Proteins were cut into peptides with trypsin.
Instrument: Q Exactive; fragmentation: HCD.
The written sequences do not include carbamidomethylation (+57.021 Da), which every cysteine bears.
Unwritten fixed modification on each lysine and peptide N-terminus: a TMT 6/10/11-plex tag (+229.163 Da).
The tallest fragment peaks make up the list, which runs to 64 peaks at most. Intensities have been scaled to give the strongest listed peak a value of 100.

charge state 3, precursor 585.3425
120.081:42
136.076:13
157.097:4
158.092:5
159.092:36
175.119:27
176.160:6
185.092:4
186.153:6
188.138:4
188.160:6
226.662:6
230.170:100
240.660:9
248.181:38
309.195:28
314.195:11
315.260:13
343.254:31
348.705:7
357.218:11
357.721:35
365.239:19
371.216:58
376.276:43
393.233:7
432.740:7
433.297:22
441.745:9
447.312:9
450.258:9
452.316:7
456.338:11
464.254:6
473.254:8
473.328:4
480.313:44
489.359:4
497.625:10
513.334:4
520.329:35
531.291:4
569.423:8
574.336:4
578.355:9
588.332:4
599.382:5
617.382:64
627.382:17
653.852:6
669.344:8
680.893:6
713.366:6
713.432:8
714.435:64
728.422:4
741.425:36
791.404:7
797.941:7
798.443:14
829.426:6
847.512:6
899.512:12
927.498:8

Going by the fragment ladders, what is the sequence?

The 3+ precursor ion, m/z 585.3425, has neutral mass 1753.006 Da.

y ladder as read from the C-terminus, with water plus a proton (19.018) as the base:
y1 376.276: +357.258 = K(+229.16)
y2 433.297: +57.021 = G
y3 520.329: +87.032 = S
y4 617.382: +97.053 = P
y5 714.435: +97.053 = P
Mass difference, last y ion to MH+: 1039.58 = residues not identified by this step

The b ladder begins at 1.007 (a proton) and is read from the N-terminus:
b1 343.254: +342.247 = L/I with the terminal +229.16
b2 480.313: +137.059 = H
b3 627.382: +147.069 = F
b4 741.425: +114.043 = N
b5 927.498: +186.073 = W

b 927.498 plus y 714.435 differs from the neutral mass plus two protons by 113.09 = L/I

The matched peptide is IHFNWLPPSGK, calculated mass 1753.008 Da. Telling L from I takes more than these masses.

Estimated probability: 0.99
Interpreted peaks: tag ion (230.170); y5 (714.435); y4 (617.382); b4(2+) (371.216); b2 (480.313); y1 (376.276); imm. F (120.081); b4 (741.425); imm. W (159.092); y3 (520.329); y5(2+) (357.721); b1 (343.254); y4(2+) (309.195); y2 (433.297); b3 (627.382); a1 (315.260); a5 (899.512); b3(2+) (314.195); b2(2+) (240.660); b5 (927.498); a4 (713.432); a2 (452.316); b5(2+) (464.254); a3 (599.382); int(PS-28) (157.097); int(PS) (185.092)